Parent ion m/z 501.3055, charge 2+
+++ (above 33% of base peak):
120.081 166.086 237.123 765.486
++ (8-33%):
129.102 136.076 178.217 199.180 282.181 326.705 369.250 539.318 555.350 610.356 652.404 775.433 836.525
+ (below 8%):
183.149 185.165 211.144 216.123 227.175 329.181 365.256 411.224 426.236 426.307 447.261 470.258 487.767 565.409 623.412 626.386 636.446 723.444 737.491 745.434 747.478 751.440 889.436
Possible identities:
1. LLKAEPLAF (0.99)
Mods: none
Molecular formula: C49H80N10O12
Calculated monoisotopic mass: 1000.5957 Da
Matched intensity: 73%
Backbone bonds with an ion: 6 of 8
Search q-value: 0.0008
Source protein: Apolipoprotein B-100 (APOB, P04114)
Location: 1932-1940
Observed mass: 1000.596 Da
Residues the ladder does not order: K3-A4
Ion assignments: 120.081 F immonium; 166.086 y(1); 183.149 internal-PL-CO; 199.180 a(2); 211.144 internal-PL; 227.175 b(2); 237.123 y(2); 282.181 internal-PLA; 326.705 b(6)(2+); 329.181 internal-KAE; 411.224 internal-AEPL; 426.236 internal-KAEP; 426.307 b(4); 447.261 y(4); 555.350 b(5); 652.404 b(6); 737.491 a(7); 747.478 b(7)-H2O; 765.486 b(7); 775.433 y(7); 836.525 b(8)

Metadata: Source species: Homo sapiens. Conditions of this sample: extract: HLA-I bound peptides (immunoprecipitation). There was no protease digestion in this experiment. Mass spectrometer: Orbitrap Fusion Lumos. Fragmentation method: HCD.